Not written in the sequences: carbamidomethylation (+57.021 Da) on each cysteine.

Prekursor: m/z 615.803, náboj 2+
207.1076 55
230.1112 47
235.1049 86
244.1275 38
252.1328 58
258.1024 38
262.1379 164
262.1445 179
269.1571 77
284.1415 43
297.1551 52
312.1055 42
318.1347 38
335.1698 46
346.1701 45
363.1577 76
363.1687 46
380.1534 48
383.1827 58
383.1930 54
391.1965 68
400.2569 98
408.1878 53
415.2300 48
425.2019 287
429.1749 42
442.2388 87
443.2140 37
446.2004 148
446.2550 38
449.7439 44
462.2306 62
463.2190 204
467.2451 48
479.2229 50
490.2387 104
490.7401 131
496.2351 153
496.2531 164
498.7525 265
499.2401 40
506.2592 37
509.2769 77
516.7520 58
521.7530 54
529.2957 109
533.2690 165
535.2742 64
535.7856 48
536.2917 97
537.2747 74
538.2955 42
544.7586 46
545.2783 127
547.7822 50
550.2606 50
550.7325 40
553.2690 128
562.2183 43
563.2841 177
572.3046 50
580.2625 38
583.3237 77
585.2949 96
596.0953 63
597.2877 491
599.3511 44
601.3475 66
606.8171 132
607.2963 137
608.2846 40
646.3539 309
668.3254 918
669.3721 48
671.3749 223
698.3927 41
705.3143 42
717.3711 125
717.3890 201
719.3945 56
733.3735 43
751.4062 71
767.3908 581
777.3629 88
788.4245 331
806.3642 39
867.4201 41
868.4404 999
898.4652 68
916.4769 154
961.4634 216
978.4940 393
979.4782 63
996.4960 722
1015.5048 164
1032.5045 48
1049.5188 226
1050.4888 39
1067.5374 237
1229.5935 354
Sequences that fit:
1. YAQTVATAYDK [99%]
Calculated mass: 1229.5928 Da; Matched intensity: 50%; Protein match: S-layer protein (rsaA, P35828); Location: 132-142; Neutral mass: 1229.591 Da; Peptide ends: one end was not made by the enzyme
Ions assigned:
ion	m/z
y2	262.1379
y3	425.2019
y4	496.2351
y5	597.2877
y6	668.3254
y7	767.3908
y8	868.4404
y9	996.4960
y9++	498.7525
y10	1067.5374
b2	235.1049
b3	363.1687
b5	563.2841
y2-H2O	244.1275
y5-NH3	580.2625
y9-H2O	978.4940
y9-NH3	979.4782
y9-NH3++	490.2387
y10-H2O	1049.5188
b4-H2O	446.2004
b5-H2O	545.2783
a3	335.1698
prec-NH3++	607.2963
internal QT	230.1112

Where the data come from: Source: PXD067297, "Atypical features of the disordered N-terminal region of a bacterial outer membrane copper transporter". Species: Caulobacter vibrioides NA1000. Sample details: strain: NA1000; medium: PYE. The digest was prepared with trypsin. These spectra were measured on timsTOF Pro.